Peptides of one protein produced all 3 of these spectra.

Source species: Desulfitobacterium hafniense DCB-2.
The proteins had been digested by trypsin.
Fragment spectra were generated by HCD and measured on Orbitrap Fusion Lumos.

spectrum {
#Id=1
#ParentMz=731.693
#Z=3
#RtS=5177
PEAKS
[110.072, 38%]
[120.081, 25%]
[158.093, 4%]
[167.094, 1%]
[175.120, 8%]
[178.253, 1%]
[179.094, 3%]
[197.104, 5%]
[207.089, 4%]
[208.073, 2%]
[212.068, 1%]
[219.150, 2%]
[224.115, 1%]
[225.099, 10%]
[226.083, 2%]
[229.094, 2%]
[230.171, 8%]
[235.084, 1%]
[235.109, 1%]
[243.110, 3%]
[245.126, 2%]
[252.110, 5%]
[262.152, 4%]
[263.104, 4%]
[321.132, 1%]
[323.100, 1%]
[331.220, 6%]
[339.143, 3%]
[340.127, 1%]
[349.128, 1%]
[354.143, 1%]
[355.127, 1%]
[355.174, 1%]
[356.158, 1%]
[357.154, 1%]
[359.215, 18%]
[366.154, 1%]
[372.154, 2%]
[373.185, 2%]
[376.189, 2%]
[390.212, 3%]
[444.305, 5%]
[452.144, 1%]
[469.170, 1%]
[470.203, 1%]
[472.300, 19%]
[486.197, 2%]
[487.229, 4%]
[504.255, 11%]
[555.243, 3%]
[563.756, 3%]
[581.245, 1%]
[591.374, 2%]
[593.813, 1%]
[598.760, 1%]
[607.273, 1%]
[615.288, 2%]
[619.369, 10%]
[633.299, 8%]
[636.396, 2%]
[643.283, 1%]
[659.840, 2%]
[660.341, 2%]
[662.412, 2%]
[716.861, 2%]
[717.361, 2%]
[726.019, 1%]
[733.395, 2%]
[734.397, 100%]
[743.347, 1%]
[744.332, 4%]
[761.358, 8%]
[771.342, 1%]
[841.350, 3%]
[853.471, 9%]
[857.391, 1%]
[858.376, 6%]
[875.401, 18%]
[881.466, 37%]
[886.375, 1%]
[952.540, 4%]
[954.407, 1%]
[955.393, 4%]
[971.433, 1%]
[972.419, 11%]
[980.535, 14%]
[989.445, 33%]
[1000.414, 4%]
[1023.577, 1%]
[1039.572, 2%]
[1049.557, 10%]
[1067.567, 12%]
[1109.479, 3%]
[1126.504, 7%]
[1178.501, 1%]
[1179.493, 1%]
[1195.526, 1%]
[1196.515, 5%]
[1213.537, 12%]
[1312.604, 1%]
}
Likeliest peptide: (tmt)-EIFDFVSHNNQENQSR (prob. 99%)
Peak annotations:
110.072 → H immonium
120.081 → F immonium
158.093 → y1-NH3
175.120 → y1
197.104 → internal SH-CO
207.089 → internal SH-H2O
224.115 → internal HN-CO
225.099 → internal SH
229.094 → internal NN
230.171 → tag ion
235.109 → internal FD-CO
243.110 → internal NQ
245.126 → y2-NH3
252.110 → internal HN
262.152 → y2
263.104 → internal FD
321.132 → internal SHN-H2O
331.220 → a1
339.143 → internal SHN
354.143 → internal NQE-H2O
357.154 → internal NNQ
359.215 → b1
366.154 → internal HNN
372.154 → internal NQE
373.185 → y3-NH3
376.189 → internal IFD
390.212 → y3
444.305 → a2
472.300 → b2
486.197 → internal NNQE
487.229 → y4-NH3
504.255 → y4
555.243 → y9-NH3++
563.756 → y9++
591.374 → a3
593.813 → b8-H2O++
598.760 → y10-NH3++
607.273 → y10++
615.288 → y5-H2O
619.369 → b3
633.299 → y5
659.840 → b9++
660.341 → b9++ M+1
716.861 → b10++
717.361 → b10++ M+1
726.019 → p-NH3+++
734.397 → b4
743.347 → y6-H2O
744.332 → y6-NH3
761.358 → y6
853.471 → a5
857.391 → y7-H2O
858.376 → y7-NH3
875.401 → y7
881.466 → b5
952.540 → a6
971.433 → y8-H2O
972.419 → y8-NH3
980.535 → b6
989.445 → y8
1039.572 → a7
1049.557 → b7-H2O
1067.567 → b7
1109.479 → y9-NH3
1126.504 → y9
1195.526 → y10-H2O
1196.515 → y10-NH3
1213.537 → y10
1312.604 → y11

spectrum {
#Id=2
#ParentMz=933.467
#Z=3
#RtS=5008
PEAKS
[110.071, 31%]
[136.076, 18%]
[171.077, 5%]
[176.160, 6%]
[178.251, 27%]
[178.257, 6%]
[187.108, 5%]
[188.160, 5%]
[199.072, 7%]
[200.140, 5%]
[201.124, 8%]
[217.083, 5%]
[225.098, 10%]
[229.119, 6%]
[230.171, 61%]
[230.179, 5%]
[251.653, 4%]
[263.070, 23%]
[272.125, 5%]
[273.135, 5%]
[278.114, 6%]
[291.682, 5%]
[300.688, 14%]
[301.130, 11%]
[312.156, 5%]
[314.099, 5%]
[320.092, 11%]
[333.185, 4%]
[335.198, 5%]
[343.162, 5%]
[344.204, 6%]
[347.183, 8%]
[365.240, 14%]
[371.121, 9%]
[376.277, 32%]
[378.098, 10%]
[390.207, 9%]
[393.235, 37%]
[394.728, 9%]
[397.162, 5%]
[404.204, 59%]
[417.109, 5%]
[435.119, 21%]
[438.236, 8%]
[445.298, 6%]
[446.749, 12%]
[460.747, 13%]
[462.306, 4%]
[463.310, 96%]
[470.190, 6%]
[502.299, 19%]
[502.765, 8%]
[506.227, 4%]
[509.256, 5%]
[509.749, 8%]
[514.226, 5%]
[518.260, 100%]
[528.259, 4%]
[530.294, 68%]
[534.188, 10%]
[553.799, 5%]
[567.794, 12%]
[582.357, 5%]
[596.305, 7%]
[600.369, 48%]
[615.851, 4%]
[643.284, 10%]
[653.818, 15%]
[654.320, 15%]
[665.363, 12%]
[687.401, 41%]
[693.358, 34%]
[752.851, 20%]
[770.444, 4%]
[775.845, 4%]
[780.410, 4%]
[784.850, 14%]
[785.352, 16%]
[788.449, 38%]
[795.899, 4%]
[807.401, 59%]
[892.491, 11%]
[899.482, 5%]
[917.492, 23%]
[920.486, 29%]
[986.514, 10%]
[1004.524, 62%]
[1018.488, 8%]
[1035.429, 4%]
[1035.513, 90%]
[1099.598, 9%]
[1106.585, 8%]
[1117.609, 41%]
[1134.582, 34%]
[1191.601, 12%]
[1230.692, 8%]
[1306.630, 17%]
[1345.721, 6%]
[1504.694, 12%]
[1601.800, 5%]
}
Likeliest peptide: (tmt)-YHYNIDVGDM(ox)DILSETSHSK(tmt) (prob. 99%)
Peak annotations:
110.071 → H immonium
136.076 → Y immonium
199.072 → internal SE-H2O
201.124 → internal LS
217.083 → internal SE
225.098 → internal SH
229.119 → internal ID
230.171 → tag ion
263.070 → internal DM(ox)
272.125 → internal DVG
273.135 → internal HY-CO
278.114 → internal YN
291.682 → y3-H2O++
300.688 → y3++
301.130 → internal HY
320.092 → internal GDM(ox)
335.198 → y4-H2O++
343.162 → internal NID
344.204 → y4++
347.183 → b3++
365.240 → a1
376.277 → y1
378.098 → internal DM(ox)D
393.235 → b1
394.728 → y5++
404.204 → b4++
435.119 → internal GDM(ox)D
445.298 → y2-H2O
460.747 → b5++
463.310 → y2
502.299 → a2
502.765 → y7++
506.227 → internal YNID
509.256 → b6-H2O++
509.749 → b6-NH3++
518.260 → b6++
528.259 → internal HYNI
530.294 → b2
567.794 → b7++
582.357 → y3-H2O
596.305 → b8++
600.369 → y3
615.851 → y9++
653.818 → b9++
654.320 → b9++ M+1
665.363 → a3
687.401 → y4
693.358 → b3
770.444 → y5-H2O
775.845 → b11-H2O++
784.850 → b11++
785.352 → b11++ M+1
788.449 → y5
807.401 → b4
892.491 → a5
899.482 → y6-H2O
917.492 → y6
920.486 → b5
986.514 → y7-H2O
1004.524 → y7
1018.488 → b6-NH3
1035.513 → b6
1099.598 → y8-H2O
1106.585 → a7
1117.609 → y8
1134.582 → b7
1191.601 → b8
1230.692 → y9
1306.630 → b9
1345.721 → y10
1504.694 → b11-CH4SO

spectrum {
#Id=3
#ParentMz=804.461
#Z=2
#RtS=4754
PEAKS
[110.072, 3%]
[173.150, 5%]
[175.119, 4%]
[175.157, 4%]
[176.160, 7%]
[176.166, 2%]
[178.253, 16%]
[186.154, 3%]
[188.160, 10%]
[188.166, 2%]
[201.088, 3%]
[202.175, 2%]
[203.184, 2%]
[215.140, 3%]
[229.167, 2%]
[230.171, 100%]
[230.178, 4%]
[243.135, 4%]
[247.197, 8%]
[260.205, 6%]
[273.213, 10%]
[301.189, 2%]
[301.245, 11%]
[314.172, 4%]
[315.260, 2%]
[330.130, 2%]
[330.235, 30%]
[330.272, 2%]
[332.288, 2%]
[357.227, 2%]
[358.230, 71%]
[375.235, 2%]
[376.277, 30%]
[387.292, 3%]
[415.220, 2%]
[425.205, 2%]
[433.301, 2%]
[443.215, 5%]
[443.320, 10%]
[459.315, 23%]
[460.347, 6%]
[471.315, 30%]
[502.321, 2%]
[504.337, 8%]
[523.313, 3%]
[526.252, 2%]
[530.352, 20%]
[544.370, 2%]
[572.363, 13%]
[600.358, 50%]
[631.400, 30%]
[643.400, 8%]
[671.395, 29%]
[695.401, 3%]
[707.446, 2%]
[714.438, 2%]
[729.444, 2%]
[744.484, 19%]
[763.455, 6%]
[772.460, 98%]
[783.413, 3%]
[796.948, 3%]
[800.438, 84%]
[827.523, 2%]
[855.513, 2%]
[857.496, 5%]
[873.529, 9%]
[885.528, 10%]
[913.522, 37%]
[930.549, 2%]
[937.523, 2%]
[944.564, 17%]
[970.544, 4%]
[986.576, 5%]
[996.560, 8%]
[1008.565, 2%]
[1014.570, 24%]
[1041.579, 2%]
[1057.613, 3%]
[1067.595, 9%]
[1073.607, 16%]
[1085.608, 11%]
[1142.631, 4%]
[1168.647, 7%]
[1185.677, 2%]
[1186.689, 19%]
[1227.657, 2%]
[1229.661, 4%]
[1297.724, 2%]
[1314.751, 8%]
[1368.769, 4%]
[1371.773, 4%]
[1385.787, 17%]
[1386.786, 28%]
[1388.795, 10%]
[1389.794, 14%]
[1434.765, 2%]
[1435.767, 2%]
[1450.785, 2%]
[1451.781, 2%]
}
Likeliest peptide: (tmt)-QLEAEITAM(ox)K(tmt) (prob. 99%)
Peak annotations:
230.171 → tag ion
314.172 → internal LEA
330.130 → internal EAE
330.235 → a1
358.230 → b1
376.277 → y1
415.220 → internal AEIT
443.215 → internal LEAE
443.320 → a2
459.315 → y2-CH4SO
471.315 → b2
523.313 → y2
530.352 → y3-CH4SO
572.363 → a3
600.358 → b3
631.400 → y4-CH4SO
643.400 → a4
671.395 → b4
695.401 → y4
744.484 → y5-CH4SO
772.460 → p-CH4SO++
783.413 → b5-NH3
800.438 → b5
873.529 → y6-CH4SO
885.528 → a6
913.522 → b6
937.523 → y6
944.564 → y7-CH4SO
986.576 → a7
996.560 → b7-H2O
1008.565 → y7
1014.570 → b7
1057.613 → a8
1067.595 → b8-H2O
1073.607 → y8-CH4SO
1085.608 → b8
1168.647 → b9-CH4SO
1186.689 → y9-CH4SO

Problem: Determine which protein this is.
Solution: Methyltransferase type 12 (Dhaf_4464, B8FVR5).

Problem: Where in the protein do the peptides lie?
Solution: YHYNIDVGDMDILSETSHSK (7-26), EIFDFVSHNNQENQSR (373-388), QLEAEITAMK (510-519).

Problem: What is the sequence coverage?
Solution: They cover 46 of 543 residues (8%).